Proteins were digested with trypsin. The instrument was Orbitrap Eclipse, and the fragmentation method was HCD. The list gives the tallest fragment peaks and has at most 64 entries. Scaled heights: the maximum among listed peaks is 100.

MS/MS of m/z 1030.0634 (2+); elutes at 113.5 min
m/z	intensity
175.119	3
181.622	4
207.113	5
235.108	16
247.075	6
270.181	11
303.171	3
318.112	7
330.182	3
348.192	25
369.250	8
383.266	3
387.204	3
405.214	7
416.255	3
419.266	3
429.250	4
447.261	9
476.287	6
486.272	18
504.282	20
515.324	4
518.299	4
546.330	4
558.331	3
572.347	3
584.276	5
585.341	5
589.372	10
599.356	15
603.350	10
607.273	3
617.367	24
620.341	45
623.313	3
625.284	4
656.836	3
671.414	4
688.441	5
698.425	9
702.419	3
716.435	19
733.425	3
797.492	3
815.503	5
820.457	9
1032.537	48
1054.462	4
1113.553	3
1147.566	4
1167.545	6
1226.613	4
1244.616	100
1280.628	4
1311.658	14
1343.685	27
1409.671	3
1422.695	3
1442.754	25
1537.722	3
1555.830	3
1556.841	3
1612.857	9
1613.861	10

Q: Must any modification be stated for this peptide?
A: None to report.

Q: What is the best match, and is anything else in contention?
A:
  SFLVGIVVPDPDSLPSFAAK, probability 99%

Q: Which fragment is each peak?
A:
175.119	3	unknown
181.622	4	unknown
207.113	5	a(2)
235.108	16	b(2)
247.075	6	unknown
270.181	11	LVG internal
303.171	3	unknown
318.112	7	unknown
330.182	3	b(3)-H2O
348.192	25	b(3)
369.250	8	VGIV internal
383.266	3	LVGI internal
387.204	3	unknown
405.214	7	unknown
416.255	3	unknown
419.266	3	a(4)
429.250	4	b(4)-H2O
447.261	9	b(4)
476.287	6	a(5)
486.272	18	b(5)-H2O
504.282	20	b(5)
515.324	4	unknown
518.299	4	unknown
546.330	4	unknown
558.331	3	unknown
572.347	3	unknown
584.276	5	unknown
585.341	5	unknown
589.372	10	a(6)
599.356	15	b(6)-H2O
603.350	10	unknown
607.273	3	unknown
617.367	24	b(6)
620.341	45	y(6)
623.313	3	unknown
625.284	4	PDPDSL internal
656.836	3	unknown
671.414	4	unknown
688.441	5	a(7)
698.425	9	b(7)-H2O
702.419	3	unknown
716.435	19	b(7)
733.425	3	y(7)
797.492	3	b(8)-H2O
815.503	5	b(8)
820.457	9	y(8)
1032.537	48	y(10)
1054.462	4	unknown
1113.553	3	unknown
1147.566	4	y(11)
1167.545	6	unknown
1226.613	4	y(12)-H2O
1244.616	100	y(12)
1280.628	4	unknown
1311.658	14	unknown
1343.685	27	y(13)
1409.671	3	unknown
1422.695	3	unknown
1442.754	25	y(14)
1537.722	3	unknown
1555.830	3	y(15)
1556.841	3	y(15) iso1
1612.857	9	y(16)
1613.861	10	y(16) iso1

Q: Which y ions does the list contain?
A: y6, y7, y8, y10, y11, y12, y13, y14, y15 and y16.

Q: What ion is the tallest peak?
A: m/z 1244.616, ion y(12), the last 12 residues (PDPDSLPSFAAK), charge 1+.